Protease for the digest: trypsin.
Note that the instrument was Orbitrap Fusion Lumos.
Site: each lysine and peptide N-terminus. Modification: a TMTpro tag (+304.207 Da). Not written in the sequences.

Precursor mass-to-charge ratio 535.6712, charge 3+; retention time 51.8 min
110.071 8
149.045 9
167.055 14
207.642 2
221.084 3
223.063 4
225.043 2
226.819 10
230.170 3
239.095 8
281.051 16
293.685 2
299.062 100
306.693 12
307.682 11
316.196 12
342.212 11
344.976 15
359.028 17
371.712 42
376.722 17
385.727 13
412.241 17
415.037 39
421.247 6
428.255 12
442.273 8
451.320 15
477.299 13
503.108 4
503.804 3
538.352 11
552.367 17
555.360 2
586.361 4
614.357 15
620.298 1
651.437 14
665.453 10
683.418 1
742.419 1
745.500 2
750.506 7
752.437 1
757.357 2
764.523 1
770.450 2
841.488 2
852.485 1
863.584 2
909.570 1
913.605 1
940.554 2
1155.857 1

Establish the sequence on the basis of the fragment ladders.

Taking the precursor at m/z 535.6712 with its charge of 3+, we get a neutral mass of 1603.992 Da.

Here is the y series, read from the C-terminus and starting from water plus a proton (19.018):
y1 451.320: +432.302 = K(+304.21)
y2 552.367: +101.047 = T
y3 665.453: +113.086 = L/I
y4 764.523: +99.070 = V
From: last y ion; to: whole peptide (MH+); difference: 840.48 = residues left unassigned

b ladder from the N-terminus, baseline proton = 1.007:
b1 442.273: +441.266 = H with the terminal +304.21
b2 555.360: +113.087 = L/I
b? 683.418: +128.058 = maybe Q, or A + G; order not shown
b? 770.450: +87.032 = S
b? 841.488: +71.038 = A
b? 940.554: +99.066 = V
Taking water and the last b ion from MH+ leaves 646.43 = residues left unassigned

Result: HL[128.058 Da]SAVLTK, incomplete where a mass is shown. Leu and Ile weigh the same, so both are written L.

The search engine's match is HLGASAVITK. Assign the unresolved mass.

128.058: GA, 128.059 by calculation
The whole peptide comes to 1603.991 Da, against 1603.992 measured.

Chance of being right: 99%
Ion assignments: immonium H at 110.071; b3 2+ at 306.693; b4 2+ at 342.212; b5-H2O 2+ at 376.722; b5 2+ at 385.727; b6-H2O 2+ at 412.241; b6 2+ at 421.247; b1 at 442.273; y1 at 451.320; y2 at 552.367; b2 at 555.360; y3 at 665.453; b4 at 683.418; b5-H2O at 752.437; y4 at 764.523; b5 at 770.450; b6 at 841.488; b7 at 940.554